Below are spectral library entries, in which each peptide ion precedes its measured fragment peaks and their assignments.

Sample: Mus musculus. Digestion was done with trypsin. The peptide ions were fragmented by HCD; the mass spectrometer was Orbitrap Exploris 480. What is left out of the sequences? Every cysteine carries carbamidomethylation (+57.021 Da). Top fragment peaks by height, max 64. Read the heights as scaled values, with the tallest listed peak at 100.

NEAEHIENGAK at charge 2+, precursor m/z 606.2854
110.071  100 "imm H" / 120.081  3 /
128.070  5 / 129.102  65 "y1-18" /
130.086  8 "y1-17" / 138.066  3 /
147.113  12 "y1" / 175.119  17 /
186.124  6 / 193.072  7 /
204.134  10 / 216.097  10 "a2" /
218.149  3 "y2" / 226.082  6 "b2-18" /
240.134  4 / 244.092  17 "b2" /
248.150  14 / 257.136  7 /
266.161  24 / 268.107  4 /
274.187  3 / 285.134  9 /
312.067  16 / 315.129  6 "b3" /
376.210  7 / 384.703  8 "y7(2+)" /
387.271  18 / 389.215  4 "y4" /
394.219  4 / 484.742  6 "y9(2+)" /
500.287  3 / 502.300  15 /
518.256  10 "y5" / 534.694  4 /
537.284  13 / 537.699  7 /
540.260  4 "y10-18(2+)" / 543.698  10 /
546.705  14 / 552.705  15 /
553.230  3 / 554.260  8 /
574.277  5 / 575.120  4 /
581.229  4 "b5" / 589.260  3 /
596.809  6 / 597.305  8 /
597.784  5 / 617.329  3 /
631.340  12 "y6" / 688.364  13 /
694.321  3 "b6" / 764.343  4 /
768.398  15 "y7" / 817.404  24 /
824.361  5 / 897.443  8 "y8" /
901.430  7 / 927.452  12 /
928.443  23 / 945.462  65 /
968.480  10 "y9" / 1073.558  22
Estimated confidence: 99%

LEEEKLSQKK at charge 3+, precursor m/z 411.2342
110.071  13 / 120.081  18 /
129.066  4 / 129.102  100 "y1-18" /
130.086  20 "y1-17" / 136.076  5 /
147.113  29 "y1" / 175.119  6 /
195.077  3 / 213.088  5 /
215.139  37 "a2" / 216.098  6 "int. SQ" /
231.097  15 "int. EE-28" / 239.151  4 /
240.134  23 "int. EK-18" / 241.082  12 "int. EE-18" /
243.133  15 "b2" / 257.197  3 "y2-18" /
258.145  3 "int. EK" / 259.092  9 "int. EE" /
275.207  13 "y2" / 304.163  4 /
350.156  4 / 366.241  9 "y6(2+)" /
386.241  3 "y3-17" / 405.202  4 /
421.758  9 "y7-18(2+)" / 422.254  4 "y7-17(2+)" /
430.761  9 "y7(2+)" / 457.278  3 "int. KLSQ" /
464.251  4 / 472.283  4 "y4-18" /
477.275  4 / 477.771  5 /
478.266  3 / 480.212  3 /
482.258  7 / 486.279  39 "y8-18(2+)" /
490.298  33 "y4" / 495.284  12 "y8(2+)" /
498.219  3 / 500.272  4 "int. EEKL" /
533.286  3 / 541.794  8 /
544.280  3 / 550.800  44 "y9-18(2+)" /
559.806  31 "y9(2+)" / 562.247  5 /
585.369  6 "y5-18" / 593.293  6 /
597.310  4 / 603.382  29 "y5" /
611.303  9 "b5-18" / 629.315  5 "b5" /
698.337  3 / 712.332  7 /
715.374  3 / 731.477  14 "y6" /
826.408  3 / 843.467  5 /
860.516  11 "y7" / 861.503  3 /
954.493  4 / 972.505  4
Estimated confidence: 99%